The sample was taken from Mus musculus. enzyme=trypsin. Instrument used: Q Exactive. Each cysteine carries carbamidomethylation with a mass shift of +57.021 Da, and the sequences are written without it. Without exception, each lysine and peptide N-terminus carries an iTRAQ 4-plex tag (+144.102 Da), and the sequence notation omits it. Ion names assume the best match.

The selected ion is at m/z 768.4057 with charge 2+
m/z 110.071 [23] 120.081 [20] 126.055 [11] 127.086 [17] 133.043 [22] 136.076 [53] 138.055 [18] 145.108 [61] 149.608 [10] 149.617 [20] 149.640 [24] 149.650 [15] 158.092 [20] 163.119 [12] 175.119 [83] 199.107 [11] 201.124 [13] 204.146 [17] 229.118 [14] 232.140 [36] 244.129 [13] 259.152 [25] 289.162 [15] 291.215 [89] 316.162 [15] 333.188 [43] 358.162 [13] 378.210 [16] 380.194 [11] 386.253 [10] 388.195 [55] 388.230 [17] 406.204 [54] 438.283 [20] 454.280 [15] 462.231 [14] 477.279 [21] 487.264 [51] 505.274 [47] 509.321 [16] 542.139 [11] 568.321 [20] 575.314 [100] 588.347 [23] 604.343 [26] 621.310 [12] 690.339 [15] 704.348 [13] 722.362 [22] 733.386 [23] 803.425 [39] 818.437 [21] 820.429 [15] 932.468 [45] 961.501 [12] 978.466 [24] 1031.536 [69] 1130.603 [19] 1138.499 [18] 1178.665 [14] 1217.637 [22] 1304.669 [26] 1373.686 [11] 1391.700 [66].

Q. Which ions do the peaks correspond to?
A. 175.119 y(1) +R | 333.188 y(3) +GT | 462.231 y(4) +E | 575.314 y(5) +L | 690.339 y(6) +D | 803.425 y(7) +L | 932.468 y(8) +E | 1031.536 y(9) +V | 1130.603 y(10) +V | 1217.637 y(11) +S | 1304.669 y(12) +S | 232.140 b(1) +S | 406.204 b(3) +SS | 505.274 b(4) +V | 604.343 b(5) +V | 733.386 b(6) +E | 961.501 b(8) +LD | 158.092 y(1)-NH3 | 316.162 y(3)-NH3 | 388.195 b(3)-H2O | 487.264 b(4)-H2O | 204.146 a(1) | 378.210 a(3) | 477.279 a(4) | 201.124 int. VE-CO | 229.118 int. VE | 358.162 int. ELD | 145.108 cleaved tag

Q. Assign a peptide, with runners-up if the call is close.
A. SSSVVELDLEGTR, high, 99%

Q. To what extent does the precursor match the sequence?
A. Taking 768.4053 as the calculated m/z, the error equals +0.5 ppm.